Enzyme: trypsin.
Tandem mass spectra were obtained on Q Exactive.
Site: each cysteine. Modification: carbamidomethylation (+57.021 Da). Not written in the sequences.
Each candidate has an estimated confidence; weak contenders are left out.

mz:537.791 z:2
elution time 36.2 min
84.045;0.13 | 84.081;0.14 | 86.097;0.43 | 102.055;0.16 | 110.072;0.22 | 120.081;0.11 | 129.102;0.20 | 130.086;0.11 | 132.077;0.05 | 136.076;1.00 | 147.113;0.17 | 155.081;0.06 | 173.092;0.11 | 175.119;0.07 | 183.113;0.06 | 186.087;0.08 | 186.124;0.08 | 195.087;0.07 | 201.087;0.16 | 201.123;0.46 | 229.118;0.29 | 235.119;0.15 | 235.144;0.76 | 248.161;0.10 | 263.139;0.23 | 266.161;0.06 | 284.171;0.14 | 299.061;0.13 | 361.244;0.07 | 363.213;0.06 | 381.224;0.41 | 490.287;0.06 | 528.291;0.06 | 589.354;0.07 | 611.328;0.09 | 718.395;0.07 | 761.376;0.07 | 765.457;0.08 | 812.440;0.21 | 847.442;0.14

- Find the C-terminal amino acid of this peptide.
  Lysine [K].

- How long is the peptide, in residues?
  It contains 9 residues.

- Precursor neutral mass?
  1073.567 Da, calculated as (m/z − 1.00728) × 2.

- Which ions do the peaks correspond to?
    84.081 immonium K-NH3
  110.072 immonium H
  120.081 immonium F
  129.102 y1-H2O
  130.086 y1-NH3
  136.076 immonium Y
  147.113 y1
  186.087 internal AN
  235.119 internal PH
  235.144 a2
  263.139 b2
  266.161 y2-H2O
  284.171 y2
  363.213 y3-H2O
  381.224 y3
  528.291 y4
  812.440 y7

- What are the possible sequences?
  1. YVANVFPHK (almost certain, 99%)
Probable second peptide in the scan: VEEEVELTK, charge 2, m/z 538.28; its peaks: b2 229.118, y2 248.161, y3 361.244, y4 490.287, y5 589.354, y6 718.395, y7 847.442